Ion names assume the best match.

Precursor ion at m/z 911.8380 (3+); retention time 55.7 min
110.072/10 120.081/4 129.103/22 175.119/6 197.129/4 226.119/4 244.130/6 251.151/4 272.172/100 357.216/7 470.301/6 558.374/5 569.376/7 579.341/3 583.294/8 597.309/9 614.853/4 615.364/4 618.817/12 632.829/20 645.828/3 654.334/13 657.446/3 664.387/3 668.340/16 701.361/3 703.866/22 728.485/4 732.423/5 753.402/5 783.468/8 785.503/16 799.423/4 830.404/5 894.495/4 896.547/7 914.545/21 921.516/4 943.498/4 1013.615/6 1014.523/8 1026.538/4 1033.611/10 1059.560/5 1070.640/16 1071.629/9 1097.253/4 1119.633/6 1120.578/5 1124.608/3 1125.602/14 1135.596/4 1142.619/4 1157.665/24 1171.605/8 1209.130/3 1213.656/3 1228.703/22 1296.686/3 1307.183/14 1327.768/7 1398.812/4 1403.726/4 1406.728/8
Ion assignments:
110.072 → imm(H)
120.081 → imm(F)
175.119 → y1
197.129 → b2
251.151 → internal IH
558.374 → y5
579.341 → y12 2+
597.309 → b10 2+
614.853 → y13 2+
632.829 → b11 2+
657.446 → y6
664.387 → y14 2+
668.340 → b12 2+
703.866 → b13 2+
728.485 → y7
732.423 → b6
753.402 → b14 2+
785.503 → y8
914.545 → y9
1013.615 → y10
1070.640 → y11
1157.665 → y12
1228.703 → y13
1327.768 → y14
1398.812 → y15
1406.728 → b13
Assignment: VPWIHVAFENAAAVASGVEGAVAALKR
Reliability: 99%
Elemental formula: C125H197N35O34
Calculated mass: 2732.4762 Da
Intensity explained: 42%
Bond coverage: 16 of 26
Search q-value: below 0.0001
From protein: Pyruvate oxidoreductase (Synthase) subunit beta (porB, Q6LX48)
Organism: Methanococcus maripaludis
Measured neutral mass: 2732.492 Da
Apparently also in the isolation window: KDILVVDLHPVEDEINKLAQYAKALENSLDPR (4+), giving b2 244.130, y2 272.172, b3 357.216, b4 470.301, y6 701.361, b7 783.468, y7 830.404, b8 896.547, y9 1014.523, b9 1033.611, y10 1142.619, y11 1213.656

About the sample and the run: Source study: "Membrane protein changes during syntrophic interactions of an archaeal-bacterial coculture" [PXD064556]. Organisms in this study: Nitratidesulfovibrio vulgaris str. Hildenborough and Methanococcus maripaludis S2. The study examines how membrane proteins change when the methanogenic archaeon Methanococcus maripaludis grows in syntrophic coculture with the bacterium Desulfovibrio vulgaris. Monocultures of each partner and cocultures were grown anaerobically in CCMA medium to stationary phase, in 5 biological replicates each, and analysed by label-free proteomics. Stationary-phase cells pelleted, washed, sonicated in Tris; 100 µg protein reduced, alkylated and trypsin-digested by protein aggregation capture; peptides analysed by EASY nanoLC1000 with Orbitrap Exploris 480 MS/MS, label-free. Conditions of this sample: treatment: monoculture; material: whole cells; medium: CCMA medium, anaerobic, 37 °C; time: stationary phase. The digestion used trypsin. Instrument: Orbitrap Exploris 480; fragmentation: HCD.